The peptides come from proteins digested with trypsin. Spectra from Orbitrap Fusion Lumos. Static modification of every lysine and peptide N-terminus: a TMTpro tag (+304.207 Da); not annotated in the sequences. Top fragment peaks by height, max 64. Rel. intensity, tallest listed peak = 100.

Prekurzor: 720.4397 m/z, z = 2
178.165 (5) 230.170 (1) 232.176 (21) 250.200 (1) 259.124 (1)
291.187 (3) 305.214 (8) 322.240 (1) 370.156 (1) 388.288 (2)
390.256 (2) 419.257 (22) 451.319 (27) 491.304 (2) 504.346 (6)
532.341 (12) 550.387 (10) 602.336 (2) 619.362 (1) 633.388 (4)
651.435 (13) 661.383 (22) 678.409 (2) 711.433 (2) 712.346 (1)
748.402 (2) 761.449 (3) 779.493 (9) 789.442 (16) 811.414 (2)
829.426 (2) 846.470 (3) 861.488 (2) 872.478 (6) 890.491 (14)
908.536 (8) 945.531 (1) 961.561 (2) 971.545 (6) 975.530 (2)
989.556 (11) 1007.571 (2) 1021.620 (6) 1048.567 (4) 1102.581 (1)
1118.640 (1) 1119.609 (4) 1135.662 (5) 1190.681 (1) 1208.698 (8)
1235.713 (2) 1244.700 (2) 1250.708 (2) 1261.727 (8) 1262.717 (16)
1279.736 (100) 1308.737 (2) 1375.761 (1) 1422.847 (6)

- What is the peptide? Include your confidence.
  NLEQTVK
Chance of being right: 99%

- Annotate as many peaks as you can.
  451.319 = y1; 550.387 = y2; 651.435 = y3; 779.493 = y4; 908.536 = y5; 1021.620 = y6; 419.257 = b1; 532.341 = b2; 661.383 = b3; 789.442 = b4; 890.491 = b5; 989.556 = b6; 872.478 = b5-H2O; 971.545 = b6-H2O; 504.346 = a2; 633.388 = a3; 761.449 = a4; 961.561 = a6; 711.433 = prec-H2O^2; 305.214 = intact tag